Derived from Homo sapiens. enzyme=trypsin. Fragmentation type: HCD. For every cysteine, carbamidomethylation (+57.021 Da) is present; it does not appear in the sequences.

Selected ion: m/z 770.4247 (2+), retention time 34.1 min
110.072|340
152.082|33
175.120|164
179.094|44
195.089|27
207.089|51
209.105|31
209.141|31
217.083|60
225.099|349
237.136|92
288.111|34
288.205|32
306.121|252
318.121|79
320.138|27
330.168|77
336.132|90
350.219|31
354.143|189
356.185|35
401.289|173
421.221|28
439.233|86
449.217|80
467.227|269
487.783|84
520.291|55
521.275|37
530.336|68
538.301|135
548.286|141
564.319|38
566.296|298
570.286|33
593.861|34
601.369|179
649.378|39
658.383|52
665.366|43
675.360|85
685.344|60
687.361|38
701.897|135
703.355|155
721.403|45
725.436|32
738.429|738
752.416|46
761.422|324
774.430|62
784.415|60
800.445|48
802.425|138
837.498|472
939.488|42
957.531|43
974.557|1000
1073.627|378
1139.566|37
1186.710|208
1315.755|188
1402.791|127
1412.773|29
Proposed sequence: HSELVHVHAELLR
Confidence: very high
Modified residues: none
Chemical formula: C68H110N22O19
Calculated mass: 1538.8318 Da
Mass error: +2.0 ppm
Intensity explained: 89%
Species: Homo sapiens
Precursor neutral mass: 1538.835 Da
Residues whose order the peaks leave open: none
Explained peaks:
110.072|340 [imm H]
152.082|33 [?]
175.120|164 [y1]
179.094|44 [?]
195.089|27 [?]
207.089|51 [b2-H2O]
209.105|31 [internal HA]
209.141|31 [internal VH-CO]
217.083|60 [internal SE]
225.099|349 [b2]
237.136|92 [internal VH]
288.111|34 [?]
288.205|32 [y2]
306.121|252 [?]
318.121|79 [?]
320.138|27 [?]
330.168|77 [internal SEL]
336.132|90 [b3-H2O]
350.219|31 [internal LVH]
354.143|189 [b3]
356.185|35 [?]
401.289|173 [y3]
421.221|28 [?]
439.233|86 [a4]
449.217|80 [b4-H2O]
467.227|269 [b4]
487.783|84 [y8²⁺]
520.291|55 [?]
521.275|37 [?]
530.336|68 [y4]
538.301|135 [a5]
548.286|141 [b5-H2O]
564.319|38 [?]
566.296|298 [b5]
570.286|33 [b10²⁺]
593.861|34 [y10²⁺]
601.369|179 [y5]
649.378|39 [y11-H2O²⁺]
658.383|52 [y11²⁺]
665.366|43 [?]
675.360|85 [a6]
685.344|60 [b6-H2O]
687.361|38 [?]
701.897|135 [y12²⁺]
703.355|155 [b6]
721.403|45 [y6-NH3]
725.436|32 [?]
738.429|738 [y6]
752.416|46 [?]
761.422|324 [precursor-H2O²⁺]
774.430|62 [a7]
784.415|60 [b7-H2O]
800.445|48 [?]
802.425|138 [b7]
837.498|472 [y7]
939.488|42 [b8]
957.531|43 [y8-NH3]
974.557|1000 [y8]
1073.627|378 [y9]
1139.566|37 [b10]
1186.710|208 [y10]
1315.755|188 [y11]
1402.791|127 [y12]
1412.773|29 [?]